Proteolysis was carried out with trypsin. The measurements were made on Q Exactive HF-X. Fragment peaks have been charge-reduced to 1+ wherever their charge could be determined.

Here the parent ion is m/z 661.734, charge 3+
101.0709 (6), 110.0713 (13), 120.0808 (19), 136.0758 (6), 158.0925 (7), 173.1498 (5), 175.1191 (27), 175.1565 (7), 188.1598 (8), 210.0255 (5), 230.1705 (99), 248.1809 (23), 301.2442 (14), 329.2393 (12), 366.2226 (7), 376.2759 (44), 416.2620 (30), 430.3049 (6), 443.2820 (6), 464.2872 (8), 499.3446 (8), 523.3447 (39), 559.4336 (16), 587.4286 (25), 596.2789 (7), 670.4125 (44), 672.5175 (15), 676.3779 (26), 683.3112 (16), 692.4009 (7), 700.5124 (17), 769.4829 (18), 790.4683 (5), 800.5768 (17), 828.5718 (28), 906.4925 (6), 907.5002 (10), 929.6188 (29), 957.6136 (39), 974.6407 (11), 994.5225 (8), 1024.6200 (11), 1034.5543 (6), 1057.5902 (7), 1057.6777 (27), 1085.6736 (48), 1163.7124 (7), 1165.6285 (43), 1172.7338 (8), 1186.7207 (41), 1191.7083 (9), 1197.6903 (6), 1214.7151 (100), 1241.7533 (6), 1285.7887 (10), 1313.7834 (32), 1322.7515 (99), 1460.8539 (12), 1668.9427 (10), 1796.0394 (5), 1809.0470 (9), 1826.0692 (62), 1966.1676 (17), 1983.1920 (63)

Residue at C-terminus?
That is lysine (K).

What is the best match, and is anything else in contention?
{"[TMT6plex]-K[TMT6plex]LQEQEVFFK[TMT6plex]": "very strong"}

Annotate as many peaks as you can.
101.0709 is imm(Q) | 120.0808 is imm(F) | 230.1705 is tag ion | 376.2759 is y1+ | 523.3447 is y2+ | 559.4336 is a1+ | 587.4286 is b1+ | 670.4125 is y3+ | 672.5175 is a2+ | 700.5124 is b2+ | 769.4829 is y4+ | 800.5768 is a3+ | 828.5718 is b3+ | 929.6188 is a4+ | 957.6136 is b4+ | 1057.6777 is a5+ | 1085.6736 is b5+ | 1186.7207 is a6+ | 1197.6903 is b6-NH3+ | 1214.7151 is b6+ | 1285.7887 is a7+ | 1313.7834 is b7+ | 1460.8539 is b8+ | 1983.1920 is parent+

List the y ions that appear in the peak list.
y1, y2, y3 and y4.

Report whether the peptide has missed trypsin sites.
1, on the C-terminal side of K1.